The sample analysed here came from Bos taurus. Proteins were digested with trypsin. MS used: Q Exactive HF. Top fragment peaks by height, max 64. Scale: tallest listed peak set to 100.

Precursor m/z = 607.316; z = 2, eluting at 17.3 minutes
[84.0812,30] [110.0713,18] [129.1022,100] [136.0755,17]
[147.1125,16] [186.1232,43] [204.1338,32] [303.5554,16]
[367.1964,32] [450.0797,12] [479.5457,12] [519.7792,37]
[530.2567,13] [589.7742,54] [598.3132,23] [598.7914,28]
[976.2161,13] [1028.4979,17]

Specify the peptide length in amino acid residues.
A total of 10 residues.

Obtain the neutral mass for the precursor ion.
1212.617 Da, i.e. (m/z − 1.00728) × 2.

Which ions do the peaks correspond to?
y1-H2O (129.1022) | b2 (186.1232) | y2 (204.1338) | y3 (367.1964) | imm(K-NH3) (84.0812) | prec-H2O(2+) (598.3132) | y8 (1028.4979) | imm(Y) (136.0755) | y1 (147.1125) | y4 (530.2567)

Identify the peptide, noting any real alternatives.
GKEQQLYYGK, probability 99%

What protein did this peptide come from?
Choline transporter-like protein 2 (SLC44A2, A5D7H3), residues 2 to 11.

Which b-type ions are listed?
b2.

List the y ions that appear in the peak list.
y1, y2, y3, y4 and y8.